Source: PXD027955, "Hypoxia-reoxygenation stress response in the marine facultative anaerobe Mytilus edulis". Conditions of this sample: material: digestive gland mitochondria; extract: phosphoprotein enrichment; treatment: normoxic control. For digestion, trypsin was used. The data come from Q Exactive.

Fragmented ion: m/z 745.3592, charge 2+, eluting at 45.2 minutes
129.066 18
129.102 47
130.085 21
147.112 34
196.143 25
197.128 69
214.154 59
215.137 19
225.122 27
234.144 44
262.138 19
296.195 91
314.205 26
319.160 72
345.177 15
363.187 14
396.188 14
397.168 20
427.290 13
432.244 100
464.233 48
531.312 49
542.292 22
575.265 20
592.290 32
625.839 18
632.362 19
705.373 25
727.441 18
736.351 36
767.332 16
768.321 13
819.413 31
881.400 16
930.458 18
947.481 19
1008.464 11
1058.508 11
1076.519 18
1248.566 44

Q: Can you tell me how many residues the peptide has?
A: 13 residues long.

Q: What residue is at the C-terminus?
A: K, that is, lysine.

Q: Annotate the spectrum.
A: 147.112 -> y1 +K; 234.144 -> y2 +S; 363.187 -> y3 +E; 464.233 -> y4 +T; 592.290 -> y5 +Q; 705.373 -> y6 +L; 819.413 -> y7 +N; 947.481 -> y8 +Q; 1076.519 -> y9 +E; 1248.566 -> y11 +GD; 129.102 -> y1-H2O; 130.085 -> y1-NH3; 345.177 -> y3-H2O; 575.265 -> y5-NH3; 930.458 -> y8-NH3; 1058.508 -> y9-H2O; 225.122 -> b2-NH3; 396.188 -> b4-H2O; 397.168 -> b4-NH3; 767.332 -> b7-H2O; 768.321 -> b7-NH3; 881.400 -> b8-NH3; 1008.464 -> b9-H2O; 214.154 -> a2; 736.351 -> precursor-H2O^2

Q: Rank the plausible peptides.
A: QLGDEQNLQTESK, 99%

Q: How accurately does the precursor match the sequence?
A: Since the calculated m/z is 745.3601, the error works out to -1.2 ppm.